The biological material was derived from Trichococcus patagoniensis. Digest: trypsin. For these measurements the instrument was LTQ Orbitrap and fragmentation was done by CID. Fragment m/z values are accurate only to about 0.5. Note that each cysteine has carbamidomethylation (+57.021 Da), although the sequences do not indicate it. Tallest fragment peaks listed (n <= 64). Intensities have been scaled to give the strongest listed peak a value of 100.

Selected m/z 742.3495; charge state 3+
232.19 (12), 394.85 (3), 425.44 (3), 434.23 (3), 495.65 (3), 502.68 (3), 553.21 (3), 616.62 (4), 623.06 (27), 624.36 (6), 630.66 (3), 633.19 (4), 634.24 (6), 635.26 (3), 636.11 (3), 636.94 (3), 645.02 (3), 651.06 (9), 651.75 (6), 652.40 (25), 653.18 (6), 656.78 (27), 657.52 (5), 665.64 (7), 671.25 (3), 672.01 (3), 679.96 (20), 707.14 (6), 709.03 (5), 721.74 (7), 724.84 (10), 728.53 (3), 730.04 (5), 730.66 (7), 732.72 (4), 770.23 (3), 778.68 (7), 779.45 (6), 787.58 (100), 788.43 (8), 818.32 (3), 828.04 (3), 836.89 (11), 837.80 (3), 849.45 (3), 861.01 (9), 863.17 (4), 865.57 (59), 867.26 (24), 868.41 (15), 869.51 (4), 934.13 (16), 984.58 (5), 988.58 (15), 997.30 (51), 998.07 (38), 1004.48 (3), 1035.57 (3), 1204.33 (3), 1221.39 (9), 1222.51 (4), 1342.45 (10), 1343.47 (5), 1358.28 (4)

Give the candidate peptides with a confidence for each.
WATHGVPSAENAHPHQSADGR
Match probability: 99%

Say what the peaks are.
232.19,y2
553.21,b5
623.06,y18^3+
652.40,b6
656.78,y19^3+
679.96,b13^2+
728.53,b14^2+
787.58,y15^2+
836.89,y16^2+
849.45,y8-H2O
861.01,b16^2+
865.57,y17^2+
867.26,y8
868.41,y8 iso1
934.13,y18^2+
984.58,y19^2+
988.58,b19-H2O^2+
997.30,b19^2+
1004.48,y9
1221.39,b12
1222.51,b12 iso1

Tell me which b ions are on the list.
b5, b6, b12, b13, b14, b16 and b19.